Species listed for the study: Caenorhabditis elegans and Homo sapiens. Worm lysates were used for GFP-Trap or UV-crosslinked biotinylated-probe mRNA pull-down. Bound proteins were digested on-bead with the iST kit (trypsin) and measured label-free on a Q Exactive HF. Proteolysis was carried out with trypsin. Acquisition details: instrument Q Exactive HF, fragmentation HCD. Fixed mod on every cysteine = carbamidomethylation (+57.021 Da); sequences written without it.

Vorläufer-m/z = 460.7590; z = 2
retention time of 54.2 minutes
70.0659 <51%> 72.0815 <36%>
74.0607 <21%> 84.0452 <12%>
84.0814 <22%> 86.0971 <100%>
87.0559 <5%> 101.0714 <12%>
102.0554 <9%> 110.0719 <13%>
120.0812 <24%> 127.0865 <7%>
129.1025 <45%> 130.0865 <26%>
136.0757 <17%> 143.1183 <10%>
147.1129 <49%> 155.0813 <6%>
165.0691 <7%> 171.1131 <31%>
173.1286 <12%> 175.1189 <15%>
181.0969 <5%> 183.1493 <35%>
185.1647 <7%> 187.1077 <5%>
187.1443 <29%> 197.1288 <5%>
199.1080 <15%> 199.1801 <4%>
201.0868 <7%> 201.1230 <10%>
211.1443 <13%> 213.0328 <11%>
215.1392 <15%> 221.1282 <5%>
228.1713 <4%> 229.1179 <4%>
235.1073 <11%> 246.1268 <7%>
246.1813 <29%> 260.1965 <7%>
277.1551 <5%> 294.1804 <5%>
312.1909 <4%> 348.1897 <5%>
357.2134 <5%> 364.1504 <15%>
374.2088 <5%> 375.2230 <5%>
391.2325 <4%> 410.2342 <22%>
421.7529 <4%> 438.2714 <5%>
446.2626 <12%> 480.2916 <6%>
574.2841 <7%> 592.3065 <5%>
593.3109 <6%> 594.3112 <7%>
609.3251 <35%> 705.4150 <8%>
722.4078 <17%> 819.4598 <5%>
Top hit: TPIYAEVK - firm, 99%
Share of listed intensity explained: 74%; Bond coverage: 7 of 7; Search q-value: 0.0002; From protein: Protein argonaute-1 (alg-2, O16720); Position in protein: 575-582; Taxon: Caenorhabditis elegans; Precursor neutral mass: 919.503 Da; Stretches of unproven order: none
Assignments: 70.0659: imm P | 72.0815: imm V | 74.0607: a1 | 84.0452: imm E-18 | 84.0814: imm K-17 | 86.0971: imm L/I | 102.0554: imm E | 129.1025: y1-18 | 130.0865: y1-17 | 136.0757: imm Y | 147.1129: y1 | 171.1131: a2 | 181.0969: b2-18 | 183.1493: int PI-28 | 199.1080: b2 | 201.0868: int AE | 201.1230: int EV-28 | 211.1443: int PI | 228.1713: y2-18 | 229.1179: int EV | 235.1073: int YA | 246.1813: y2 | 277.1551: int IY | 294.1804: b3-18 | 312.1909: b3 | 348.1897: int IYA | 357.2134: y3-18 | 364.1504: int YAE | 374.2088: int PIY | 375.2230: y3 | 410.2342: y7(2+) | 446.2626: y4 | 574.2841: int PIYAE | 609.3251: y5 | 722.4078: y6 | 819.4598: y7